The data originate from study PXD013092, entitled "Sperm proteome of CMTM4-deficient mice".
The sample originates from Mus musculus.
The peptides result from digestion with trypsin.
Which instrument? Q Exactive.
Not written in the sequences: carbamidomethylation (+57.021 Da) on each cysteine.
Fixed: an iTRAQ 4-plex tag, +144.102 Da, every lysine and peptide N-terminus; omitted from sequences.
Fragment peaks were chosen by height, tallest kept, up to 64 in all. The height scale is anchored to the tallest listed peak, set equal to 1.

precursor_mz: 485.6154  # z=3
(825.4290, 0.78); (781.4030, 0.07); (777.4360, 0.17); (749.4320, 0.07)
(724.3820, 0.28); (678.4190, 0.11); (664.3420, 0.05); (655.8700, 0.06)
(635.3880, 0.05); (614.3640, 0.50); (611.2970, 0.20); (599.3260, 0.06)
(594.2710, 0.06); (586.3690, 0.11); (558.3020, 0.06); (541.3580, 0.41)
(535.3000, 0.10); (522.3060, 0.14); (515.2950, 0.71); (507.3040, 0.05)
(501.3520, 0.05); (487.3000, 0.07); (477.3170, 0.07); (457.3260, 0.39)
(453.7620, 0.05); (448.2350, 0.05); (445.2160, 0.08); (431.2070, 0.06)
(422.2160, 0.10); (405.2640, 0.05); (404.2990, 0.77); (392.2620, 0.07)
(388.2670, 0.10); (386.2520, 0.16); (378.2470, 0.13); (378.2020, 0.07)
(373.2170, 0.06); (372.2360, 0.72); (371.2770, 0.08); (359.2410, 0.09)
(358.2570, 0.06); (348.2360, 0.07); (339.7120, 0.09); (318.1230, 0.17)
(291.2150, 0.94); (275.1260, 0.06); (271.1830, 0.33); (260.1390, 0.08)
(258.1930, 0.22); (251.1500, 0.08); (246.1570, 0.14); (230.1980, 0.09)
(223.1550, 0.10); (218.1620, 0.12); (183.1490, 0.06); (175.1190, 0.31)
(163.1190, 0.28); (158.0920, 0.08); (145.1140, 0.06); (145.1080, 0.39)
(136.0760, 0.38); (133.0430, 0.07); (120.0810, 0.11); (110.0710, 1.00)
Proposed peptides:
- IGAEVYHHLK (prob. 99%)
Mods: only the fixed ones | Calculated mass: 1453.8285 Da | Precursor error: -2.8 ppm | Intensity explained: 54% | Bond coverage: 8 of 9 | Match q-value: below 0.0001 | Taxon: Mus musculus | Measured neutral mass: 1453.824 Da | Order taken from the database: G2-A3
Annotated peaks:
- 291.2150: y1
- 404.2990: y2
- 541.3580: y3
- 271.1830: y3(2+)
- 678.4190: y4
- 339.7120: y4(2+)
- 535.3000: y7(2+)
- 599.3260: y9(2+)
- 258.1930: b1
- 386.2520: b3
- 515.2950: b4
- 614.3640: b5
- 230.1980: a1
- 358.2570: a3
- 487.3000: a4
- 586.3690: a5
- 223.1550: HL-28 internal
- 251.1500: HL internal
- 275.1260: HH internal
- 110.0710: immonium H
- 136.0760: immonium Y
- 145.1080: intact tag